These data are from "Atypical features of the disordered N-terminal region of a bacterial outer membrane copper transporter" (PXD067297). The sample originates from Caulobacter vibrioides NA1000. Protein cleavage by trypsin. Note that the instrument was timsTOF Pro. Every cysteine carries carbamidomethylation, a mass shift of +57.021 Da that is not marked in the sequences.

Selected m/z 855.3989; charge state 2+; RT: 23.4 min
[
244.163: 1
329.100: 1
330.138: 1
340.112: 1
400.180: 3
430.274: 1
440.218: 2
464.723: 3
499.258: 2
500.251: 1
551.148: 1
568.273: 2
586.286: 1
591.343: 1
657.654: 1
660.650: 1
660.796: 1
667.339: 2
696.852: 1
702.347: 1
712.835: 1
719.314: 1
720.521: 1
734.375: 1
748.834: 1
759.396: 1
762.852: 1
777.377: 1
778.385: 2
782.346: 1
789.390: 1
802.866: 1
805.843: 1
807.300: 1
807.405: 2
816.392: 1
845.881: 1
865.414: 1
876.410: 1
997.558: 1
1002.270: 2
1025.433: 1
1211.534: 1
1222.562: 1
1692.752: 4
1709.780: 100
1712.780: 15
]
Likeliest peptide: ADVNVSVCR(+0.98)PGDYEK
Match confidence: very weak
What each peak is: 400.18 b4, 499.26 b5, 568.27 b6-H2O, 586.29 b6, 667.34 b7-H2O, 712.84 y12 2+, 782.35 b14 2+, 865.41 y7, 1025.43 y8, 1211.53 y10, 1709.78 precursor